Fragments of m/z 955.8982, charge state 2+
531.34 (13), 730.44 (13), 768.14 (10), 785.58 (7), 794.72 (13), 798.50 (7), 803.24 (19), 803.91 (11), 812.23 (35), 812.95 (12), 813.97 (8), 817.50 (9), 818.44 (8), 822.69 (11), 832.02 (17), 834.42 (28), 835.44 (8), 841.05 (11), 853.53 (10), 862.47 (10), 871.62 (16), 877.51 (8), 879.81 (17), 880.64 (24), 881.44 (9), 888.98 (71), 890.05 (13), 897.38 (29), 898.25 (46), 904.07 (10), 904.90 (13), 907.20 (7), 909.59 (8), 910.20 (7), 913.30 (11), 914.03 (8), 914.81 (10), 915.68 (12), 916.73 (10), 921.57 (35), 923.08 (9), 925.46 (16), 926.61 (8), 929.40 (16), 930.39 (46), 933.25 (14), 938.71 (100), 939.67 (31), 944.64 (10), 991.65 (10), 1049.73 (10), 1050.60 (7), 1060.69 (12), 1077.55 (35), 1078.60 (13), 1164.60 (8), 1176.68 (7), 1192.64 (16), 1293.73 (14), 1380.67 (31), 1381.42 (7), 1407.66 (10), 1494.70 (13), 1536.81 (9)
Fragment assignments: 531.34 [y5], 730.44 [y7-NH3], 812.23 [b15++], 817.50 [b8-NH3 or y15-H2O++], 834.42 [b8], 835.44 [b8 13C], 862.47 [y8], 921.57 [b9], 1077.55 [y10], 1078.60 [y10 13C], 1164.60 [b11], 1192.64 [y11], 1293.73 [y12], 1380.67 [b13], 1407.66 [y13], 1494.70 [b14], 1536.81 [y14]
Top candidate: TGTDENTDSKDSENQGNV - 99%
Theoretical neutral mass: 1909.7773 Da | Precursor error: +2.4 ppm | Bond coverage: 11 of 17 | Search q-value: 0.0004 | Measured neutral mass: 1909.782 Da | Stretches of unproven order: T1-D4, S12-E13, G16-V18

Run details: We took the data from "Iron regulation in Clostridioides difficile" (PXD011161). Sample: Clostridioides difficile 050-P50-2011. The sample: material: cells (cytoplasmic proteome); genotype: wild type; treatment: high iron; dose: 15 µM iron; time: exponential growth phase; medium: Clostridium difficile minimal medium (CDMM). Enzyme used for proteolysis: trypsin. MS instrument: LTQ Orbitrap Elite | fragmentation: CID. Fragments were measured at unit resolution, so match them within 0.5 m/z.